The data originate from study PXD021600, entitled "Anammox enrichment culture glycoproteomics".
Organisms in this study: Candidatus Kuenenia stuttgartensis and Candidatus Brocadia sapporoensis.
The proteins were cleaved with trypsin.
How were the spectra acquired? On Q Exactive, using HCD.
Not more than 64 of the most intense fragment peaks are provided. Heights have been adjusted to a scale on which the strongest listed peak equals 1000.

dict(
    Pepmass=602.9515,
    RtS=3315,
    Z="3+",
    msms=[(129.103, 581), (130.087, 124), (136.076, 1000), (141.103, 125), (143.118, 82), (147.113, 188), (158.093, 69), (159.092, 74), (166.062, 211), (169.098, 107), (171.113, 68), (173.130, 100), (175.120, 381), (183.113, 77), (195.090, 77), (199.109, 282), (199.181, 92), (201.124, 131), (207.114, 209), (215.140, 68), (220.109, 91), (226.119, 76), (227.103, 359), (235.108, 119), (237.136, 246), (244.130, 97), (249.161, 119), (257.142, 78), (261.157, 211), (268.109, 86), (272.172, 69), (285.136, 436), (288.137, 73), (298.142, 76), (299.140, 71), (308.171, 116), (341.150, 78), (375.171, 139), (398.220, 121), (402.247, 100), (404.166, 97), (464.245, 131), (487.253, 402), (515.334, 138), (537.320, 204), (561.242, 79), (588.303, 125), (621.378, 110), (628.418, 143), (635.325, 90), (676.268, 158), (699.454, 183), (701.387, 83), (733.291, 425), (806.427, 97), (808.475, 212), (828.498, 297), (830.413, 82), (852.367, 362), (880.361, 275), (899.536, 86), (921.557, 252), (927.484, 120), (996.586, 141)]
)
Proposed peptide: RW(diox)ADDGFPELTPENK (confidence 85%); alternatively other (confidence 15%)
Modified residues: dioxidation on W2
Mass error: +5.9 ppm
Intensity explained: 32%
Bond coverage: 9 of 14
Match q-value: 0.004
Protein: Nitrite oxidoreductase subunit A (narG, Q1PZD8)
Species: Kuenenia stuttgartiensis
Order not fixed by the main ion series: R1-D4, P8-E9, P12-E13
Identified fragments:
  129.103 y1-H2O
  130.087 y1-NH3
  147.113 y1
  159.092 imm W
  244.130 y4^2+
  261.157 y2
  341.150 int(PEN)
  464.245 y8^2+
  487.253 y4
  561.242 b4
  588.303 y5
  676.268 b5
  701.387 y6
  733.291 b6
  852.367 a7
  880.361 b7
  927.484 y8